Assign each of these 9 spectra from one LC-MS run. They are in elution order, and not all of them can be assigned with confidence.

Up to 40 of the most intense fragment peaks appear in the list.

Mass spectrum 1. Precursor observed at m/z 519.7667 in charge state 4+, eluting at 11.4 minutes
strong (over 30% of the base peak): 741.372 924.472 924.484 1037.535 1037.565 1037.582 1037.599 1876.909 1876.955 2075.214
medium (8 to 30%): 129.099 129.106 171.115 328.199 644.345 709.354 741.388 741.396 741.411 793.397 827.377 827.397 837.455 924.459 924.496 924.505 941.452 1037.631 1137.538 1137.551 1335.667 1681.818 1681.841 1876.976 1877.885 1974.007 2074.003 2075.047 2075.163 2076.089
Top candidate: TPPVNPSREIEDPEDRKP [low]
Annotated peaks: 644.35 is y5, 741.39 is y6, 1681.82 is y14, 1877.89 is y16, 1335.67 is b12, 171.12 is a2

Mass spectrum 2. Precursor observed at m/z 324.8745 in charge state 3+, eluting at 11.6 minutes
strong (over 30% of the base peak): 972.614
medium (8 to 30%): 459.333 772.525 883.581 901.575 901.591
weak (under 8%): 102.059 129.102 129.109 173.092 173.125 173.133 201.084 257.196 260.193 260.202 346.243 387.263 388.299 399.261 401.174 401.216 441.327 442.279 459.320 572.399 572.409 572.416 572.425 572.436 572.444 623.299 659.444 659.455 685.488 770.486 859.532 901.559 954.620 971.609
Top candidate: AESLIAKKI [very high]
Theoretical neutral mass: 971.6015 Da | Mass error: +0.1 ppm | From protein: T-complex protein 1 subunit beta (CCT2, P78371)
Annotated peaks: 260.19 is y2, 388.30 is y3, 459.33 is y4, 572.42 is y5, 685.49 is y6, 772.53 is y7, 901.58 is y8, 201.08 is b2, 401.22 is b4, 441.33 is y4-H2O, 883.58 is y8-H2O, 442.28 is y8-H2O(2+), 173.09 is a2, 972.61 is p

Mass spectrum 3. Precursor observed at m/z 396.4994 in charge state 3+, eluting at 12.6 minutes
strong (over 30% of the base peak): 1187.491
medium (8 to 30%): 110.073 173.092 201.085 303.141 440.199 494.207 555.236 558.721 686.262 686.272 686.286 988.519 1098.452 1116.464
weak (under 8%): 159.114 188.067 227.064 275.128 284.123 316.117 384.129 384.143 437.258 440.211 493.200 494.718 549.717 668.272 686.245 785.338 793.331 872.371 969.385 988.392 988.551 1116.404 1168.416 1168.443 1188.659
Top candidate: AEDSVMDHHF [very high]
Theoretical neutral mass: 1186.4713 Da | Mass error: +4.2 ppm | From protein: SERPINE1 mRNA-binding protein 1 (SERBP1, Q8NC51)
Annotated peaks: 303.14 is y2, 440.20 is y3, 555.24 is y4, 686.27 is y5, 785.34 is y6, 872.37 is y7, 494.21 is y8(2+), 1116.46 is y9, 558.72 is y9(2+), 201.09 is b2, 316.12 is b3, 668.27 is y5-H2O, 969.39 is y8-H2O, 1098.45 is y9-H2O, 549.72 is y9-H2O(2+), 173.09 is a2, 1187.49 is p, 275.13 is internal HH, 384.13 is internal MDH, 110.07 is immonium H

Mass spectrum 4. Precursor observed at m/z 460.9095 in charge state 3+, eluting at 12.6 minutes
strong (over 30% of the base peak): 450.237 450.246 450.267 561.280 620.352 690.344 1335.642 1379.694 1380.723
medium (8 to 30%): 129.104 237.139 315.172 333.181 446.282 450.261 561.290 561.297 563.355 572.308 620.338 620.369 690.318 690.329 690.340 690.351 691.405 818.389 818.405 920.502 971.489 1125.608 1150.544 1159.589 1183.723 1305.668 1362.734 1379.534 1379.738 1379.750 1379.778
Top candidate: HVVNIGAEDLKEG [very high]
Theoretical neutral mass: 1379.7045 Da | Mass error: +1.6 ppm | From protein: Plastin-2 (LCP1, P13796)
Annotated peaks: 333.18 is y3, 561.29 is y5, 690.33 is y6, 818.39 is y8, 237.14 is b2, 450.25 is b4, 620.35 is b6, 1305.67 is b12, 315.17 is y3-H2O, 1380.72 is p

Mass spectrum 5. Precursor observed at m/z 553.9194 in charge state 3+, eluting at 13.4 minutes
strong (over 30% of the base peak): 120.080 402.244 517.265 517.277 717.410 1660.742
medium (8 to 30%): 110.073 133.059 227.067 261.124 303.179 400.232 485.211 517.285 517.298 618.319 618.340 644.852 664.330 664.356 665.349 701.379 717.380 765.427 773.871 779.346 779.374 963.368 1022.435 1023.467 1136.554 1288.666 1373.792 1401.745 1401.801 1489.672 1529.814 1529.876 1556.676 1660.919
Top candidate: NGDTHLGGEDFDQRV [high]
Theoretical neutral mass: 1658.7285 Da | Mass error: +4.8 ppm | From protein: Endoplasmic reticulum chaperone BiP (HSPA5, P11021)
Annotated peaks: 402.24 is y3, 517.28 is y4, 664.33 is y5, 779.37 is y6, 1022.44 is y9, 110.07 is immonium H, 120.08 is immonium F

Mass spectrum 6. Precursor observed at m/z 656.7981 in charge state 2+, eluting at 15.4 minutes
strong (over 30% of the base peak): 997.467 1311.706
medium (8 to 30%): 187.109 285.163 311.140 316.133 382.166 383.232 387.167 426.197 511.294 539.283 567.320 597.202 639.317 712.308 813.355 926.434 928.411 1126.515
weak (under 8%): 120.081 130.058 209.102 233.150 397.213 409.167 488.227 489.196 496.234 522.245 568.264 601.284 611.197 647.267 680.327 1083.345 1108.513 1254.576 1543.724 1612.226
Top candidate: WEAITGTGDPEH [very high]
Theoretical neutral mass: 1311.5731 Da | Mass error: +6.5 ppm | From protein: Cation-independent mannose-6-phosphate receptor (IGF2R, P11717)
Annotated peaks: 382.17 is y3, 712.31 is y7, 813.36 is y8, 926.43 is y9, 997.47 is y10, 1126.52 is y11, 316.13 is b2, 387.17 is b3, 601.28 is b5, 1108.51 is y11-H2O

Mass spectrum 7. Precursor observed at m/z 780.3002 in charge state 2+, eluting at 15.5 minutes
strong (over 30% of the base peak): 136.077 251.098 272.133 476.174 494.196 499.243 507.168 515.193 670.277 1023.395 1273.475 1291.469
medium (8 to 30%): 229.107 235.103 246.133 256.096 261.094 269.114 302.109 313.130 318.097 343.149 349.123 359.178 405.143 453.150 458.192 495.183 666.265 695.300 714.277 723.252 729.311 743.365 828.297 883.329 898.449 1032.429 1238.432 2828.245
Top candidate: DSSSYSSNSDFNYS [low]
Annotated peaks: 269.11 is y2, 714.28 is b7, 828.30 is b8, 1291.47 is b12, 251.10 is y2-H2O, 1273.48 is b12-H2O, 136.08 is immonium Y

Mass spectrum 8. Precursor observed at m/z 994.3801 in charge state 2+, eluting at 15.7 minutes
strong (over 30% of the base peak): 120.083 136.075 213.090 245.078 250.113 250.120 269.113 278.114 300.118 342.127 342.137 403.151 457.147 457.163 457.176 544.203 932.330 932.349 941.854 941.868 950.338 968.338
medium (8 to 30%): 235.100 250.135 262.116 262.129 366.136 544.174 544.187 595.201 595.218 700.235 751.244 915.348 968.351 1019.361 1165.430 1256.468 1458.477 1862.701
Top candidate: SPDEDSSSYSSNSDFNYS [high]
Theoretical neutral mass: 1986.7239 Da | Mass error: +10.9 ppm | From protein: Sodium-coupled neutral amino acid symporter 2 (SLC38A2, Q96QD8)
Annotated peaks: 269.11 is y2, 300.12 is b3, 544.19 is b5, 968.35 is b9, 1256.47 is b12, 366.14 is y3-NH3, 915.35 is y8-H2O, 1165.43 is y10-H2O, 700.24 is b7-H2O, 950.34 is b9-H2O, 342.13 is internal PDE, 457.16 is internal PDED, 120.08 is immonium F, 136.08 is immonium Y

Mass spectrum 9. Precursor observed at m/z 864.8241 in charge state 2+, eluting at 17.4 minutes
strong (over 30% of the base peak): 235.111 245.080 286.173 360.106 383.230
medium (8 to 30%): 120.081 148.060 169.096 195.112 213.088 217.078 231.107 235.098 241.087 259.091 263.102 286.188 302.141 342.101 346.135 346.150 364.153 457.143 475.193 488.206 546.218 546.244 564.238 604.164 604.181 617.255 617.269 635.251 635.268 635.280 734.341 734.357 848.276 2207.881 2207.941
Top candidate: DFTEAAVDEDDEDEE [high]
Theoretical neutral mass: 1727.6170 Da | Mass error: +9.6 ppm | From protein: Amyloid beta precursor like protein 2 (APLP2, Q06481)
Annotated peaks: 148.06 is y1, 263.10 is b2, 364.15 is b3, 564.24 is b5, 635.27 is b6, 734.34 is b7, 259.09 is y2-H2O, 346.14 is b3-H2O, 475.19 is b4-H2O, 546.22 is b5-H2O, 617.26 is b6-H2O, 235.11 is a2, 302.14 is internal TEA, 360.11 is internal DED, 120.08 is immonium F

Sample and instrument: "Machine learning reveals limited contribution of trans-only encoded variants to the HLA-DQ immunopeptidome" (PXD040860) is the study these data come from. Organism: Homo sapiens. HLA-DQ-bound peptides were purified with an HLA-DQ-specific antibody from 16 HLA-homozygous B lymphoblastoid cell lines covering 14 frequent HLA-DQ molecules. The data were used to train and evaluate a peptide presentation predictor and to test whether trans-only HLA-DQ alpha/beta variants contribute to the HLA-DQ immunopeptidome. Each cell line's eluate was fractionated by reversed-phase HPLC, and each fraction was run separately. The analysis was done without digesting the sample with a protease. Instrument: TripleTOF 5600.